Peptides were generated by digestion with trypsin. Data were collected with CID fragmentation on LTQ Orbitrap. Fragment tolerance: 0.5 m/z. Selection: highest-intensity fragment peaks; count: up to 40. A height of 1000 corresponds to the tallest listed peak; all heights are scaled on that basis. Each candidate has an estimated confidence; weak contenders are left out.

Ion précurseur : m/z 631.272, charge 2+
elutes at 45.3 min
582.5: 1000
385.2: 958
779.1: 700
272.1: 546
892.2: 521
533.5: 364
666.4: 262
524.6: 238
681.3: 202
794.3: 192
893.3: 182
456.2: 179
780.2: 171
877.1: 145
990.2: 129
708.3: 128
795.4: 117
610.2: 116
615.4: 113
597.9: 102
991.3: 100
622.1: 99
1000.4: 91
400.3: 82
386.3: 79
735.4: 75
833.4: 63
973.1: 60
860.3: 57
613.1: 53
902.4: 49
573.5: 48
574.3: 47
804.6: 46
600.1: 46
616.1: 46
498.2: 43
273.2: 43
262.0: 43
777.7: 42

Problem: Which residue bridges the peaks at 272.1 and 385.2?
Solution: Subtraction gives 113.1, which matches the residue mass of leucine or isoleucine (L/I) (113.1).

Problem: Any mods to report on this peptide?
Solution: Yes, phosphorylation on S3 and phosphorylation on S4.

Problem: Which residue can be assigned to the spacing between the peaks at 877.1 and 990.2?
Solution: Observed 113.1, residue mass 113.1, matched to leucine or isoleucine (L/I).

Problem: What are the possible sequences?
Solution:
1) FNS[Phospho]S[Phospho]PLALPR	0.99

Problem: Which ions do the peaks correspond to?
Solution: 262.0 b(2), 272.1 y(2), 385.2 y(3), 386.3 y(3) iso1, 456.2 y(4), 498.2 b(4)-H3PO4, 582.5 parent-H3PO4++, 622.1 parent-H2O++, 666.4 y(6), 708.3 b(6)-H3PO4, 735.4 y(7)-H3PO4, 833.4 y(7), 860.3 b(7)-NH3, 877.1 b(7), 892.2 b(8)-H3PO4, 893.3 b(8)-H3PO4 iso1, 902.4 y(8)-H3PO4, 990.2 b(8), 991.3 b(8) iso1, 1000.4 y(8)

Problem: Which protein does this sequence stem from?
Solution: BEN domain containing 2 (Bend2, A0A140LIQ5), residues 94 to 103.

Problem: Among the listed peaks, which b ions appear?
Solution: b2, b7 and b8.

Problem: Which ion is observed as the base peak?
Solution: The peak at m/z 582.5 belongs to parent-H3PO4++, i.e. the whole peptide after loss of phosphoric acid.